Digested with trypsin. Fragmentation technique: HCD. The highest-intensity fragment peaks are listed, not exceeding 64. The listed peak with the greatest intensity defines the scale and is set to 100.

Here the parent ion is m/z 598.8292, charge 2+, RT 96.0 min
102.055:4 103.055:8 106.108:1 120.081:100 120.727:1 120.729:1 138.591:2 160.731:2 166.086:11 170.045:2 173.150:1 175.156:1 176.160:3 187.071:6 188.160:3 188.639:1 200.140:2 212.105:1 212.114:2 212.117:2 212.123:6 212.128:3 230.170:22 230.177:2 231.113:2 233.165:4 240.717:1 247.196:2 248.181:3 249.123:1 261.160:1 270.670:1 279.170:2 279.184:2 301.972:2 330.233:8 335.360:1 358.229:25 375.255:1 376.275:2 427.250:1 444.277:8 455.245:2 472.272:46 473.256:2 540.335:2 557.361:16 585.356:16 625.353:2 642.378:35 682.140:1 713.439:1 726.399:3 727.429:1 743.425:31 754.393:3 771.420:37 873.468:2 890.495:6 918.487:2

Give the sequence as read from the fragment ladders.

The precursor appears at m/z 598.8292 with charge 2+; its neutral mass is 1195.644 Da.

b series (read from the N-terminus; start 1.007, a proton):
b1 358.229: +357.222 = Q with the terminal +229.16
b2 472.272: +114.043 = N
b3 585.356: +113.084 = L/I
b4 642.378: +57.022 = G
b5 771.420: +129.042 = E
b6 918.487: +147.067 = F
Last b ion to MH+ minus water: 260.15 = a gap, perhaps F + L/I

Result: (tmt)-QNLGEF[gap 260.15], incomplete where a mass is shown. Mass does not tell L from I, so L stands for either.

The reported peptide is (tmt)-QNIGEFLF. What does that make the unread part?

260.15 Da is LF, whose residues add up to 260.152.
Its calculated mass is 1195.644 Da, and the precursor gives 1195.644.

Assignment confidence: high, 99%
Peak annotations: immonium E at 102.055, immonium F at 120.081, y1 at 166.086, internal GE at 187.071, intact tag at 230.170, y2-H2O at 261.160, y2 at 279.170, a1 at 330.233, b1 at 358.229, a2 at 444.277, b2-NH3 at 455.245, b2 at 472.272, a3 at 557.361, b3 at 585.356, b4-NH3 at 625.353, b4 at 642.378, a5 at 743.425, b5-NH3 at 754.393, b5 at 771.420, a6 at 890.495, b6 at 918.487